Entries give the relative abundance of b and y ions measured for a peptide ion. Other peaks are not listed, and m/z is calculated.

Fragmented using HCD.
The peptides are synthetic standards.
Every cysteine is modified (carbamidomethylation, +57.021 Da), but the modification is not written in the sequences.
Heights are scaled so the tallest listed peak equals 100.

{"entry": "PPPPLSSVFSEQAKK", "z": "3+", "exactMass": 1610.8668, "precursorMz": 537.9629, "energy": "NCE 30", "peaks": [[147.113, 28, "y1"], [195.113, 15, "b2"], [237.655, 3, "y4^2+"], [275.208, 6, "y2"], [345.693, 11, "y6^2+"], [346.245, 8, "y3"], [389.218, 7, "b4"], [419.227, 42, "y7^2+"], [468.761, 4, "y8^2+"], [474.303, 10, "y4"], [502.302, 12, "b5"], [512.277, 3, "y9^2+"], [555.793, 3, "y10^2+"], [589.334, 12, "b6"], [603.346, 21, "y5"], [660.862, 15, "y12^2+"], [676.366, 49, "b7"], [690.378, 79, "y6"], [709.388, 100, "y13^2+"], [733.388, 2, "b14^2+"], [757.914, 38, "y14^2+"], [775.435, 46, "b8"], [837.446, 90, "y7"], [922.503, 7, "b9"], [936.515, 8, "y8"], [1023.547, 4, "y9"], [1110.579, 3, "y10"]]}

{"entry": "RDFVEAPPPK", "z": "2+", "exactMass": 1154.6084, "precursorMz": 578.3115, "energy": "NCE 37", "peaks": [[147.113, 2, "y1"], [244.166, 14, "y2"], [272.135, 3, "b2"], [324.161, 6, "b5^2+"], [341.218, 33, "y3"], [359.680, 8, "b6^2+"], [408.206, 3, "b7^2+"], [419.204, 2, "b3"], [438.271, 17, "y4"], [509.308, 2, "y5"], [518.272, 7, "b4"], [647.315, 51, "b5"], [718.352, 100, "b6"], [815.405, 9, "b7"], [912.457, 1, "b8"]]}

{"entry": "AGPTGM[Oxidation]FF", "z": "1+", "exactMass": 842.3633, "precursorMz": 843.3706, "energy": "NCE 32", "peaks": [[166.086, 4, "y1"], [226.119, 11, "b3"], [313.155, 78, "y2"], [327.166, 15, "b4"], [384.188, 26, "b5"], [460.190, 43, "y3"], [517.212, 12, "y4"], [531.223, 42, "b6"], [618.259, 4, "y5"], [678.292, 24, "b7"], [715.312, 100, "y6"], [772.333, 24, "y7"]]}

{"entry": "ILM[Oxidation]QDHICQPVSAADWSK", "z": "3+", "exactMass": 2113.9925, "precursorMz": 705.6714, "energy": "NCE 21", "peaks": [[227.175, 33, "b2"], [374.211, 6, "b3"], [420.224, 6, "y3"], [480.743, 83, "y9^2+"], [514.239, 11, "b8^2+"], [544.772, 6, "y10^2+"], [578.268, 89, "b9^2+"], [606.288, 17, "y5"], [626.794, 22, "b10^2+"], [676.328, 50, "b11^2+"], [677.325, 33, "y6"], [719.844, 11, "b12^2+"], [764.357, 100, "y7"], [807.372, 6, "y14^2+"], [863.426, 17, "y8"], [867.439, 6, "b7"], [871.402, 17, "y15^2+"], [944.919, 83, "y16^2+"], [960.479, 78, "y9"], [1001.461, 17, "y17^2+"], [1027.470, 11, "b8"], [1155.529, 44, "b9"]]}

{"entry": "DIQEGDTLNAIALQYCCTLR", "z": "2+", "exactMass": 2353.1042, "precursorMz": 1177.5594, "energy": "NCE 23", "peaks": [[175.119, 8, "y1"], [229.118, 2, "b2"], [288.203, 3, "y2"], [357.177, 6, "b3"], [389.251, 4, "y3"], [486.219, 6, "b4"], [543.241, 3, "b5"], [549.281, 9, "y4"], [658.268, 7, "b6"], [709.312, 21, "y5"], [759.316, 14, "b7"], [872.375, 71, "y6"], [934.953, 3, "y16^2+"], [986.443, 11, "b9"], [999.475, 10, "y17^2+"], [1000.434, 64, "y7"], [1057.480, 37, "b10"], [1063.504, 20, "y18^2+"], [1113.518, 45, "y8"], [1170.564, 46, "b11"], [1184.555, 100, "y9"], [1241.601, 21, "b12"], [1297.639, 27, "y10"], [1354.685, 20, "b13"], [1368.676, 16, "y11"], [1482.743, 34, "b14"], [1595.803, 6, "y13"], [1645.807, 3, "b15"], [1696.851, 3, "y14"]]}

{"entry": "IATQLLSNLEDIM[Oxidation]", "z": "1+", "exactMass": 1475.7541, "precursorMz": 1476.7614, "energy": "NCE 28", "peaks": [[166.053, 10, "y1"], [185.128, 3, "b2"], [279.137, 17, "y2"], [394.164, 10, "y3"], [414.235, 43, "b4"], [523.207, 8, "y4"], [527.319, 100, "b5"], [636.291, 11, "y5"], [640.403, 48, "b6"], [727.435, 13, "b7"], [750.334, 13, "y6"], [837.366, 24, "y7"], [841.478, 46, "b8"], [950.450, 14, "y8"], [954.562, 85, "b9"], [1063.534, 8, "y9"], [1083.604, 23, "b10"], [1198.631, 50, "b11"], [1311.715, 14, "b12"]]}

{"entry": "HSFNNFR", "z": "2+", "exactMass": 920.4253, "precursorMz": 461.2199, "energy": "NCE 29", "peaks": [[175.119, 8, "y1"], [225.098, 27, "b2"], [322.187, 2, "y2"], [550.273, 10, "y4"], [600.253, 2, "b5"], [697.342, 41, "y5"], [747.321, 2, "b6"], [784.374, 100, "y6"]]}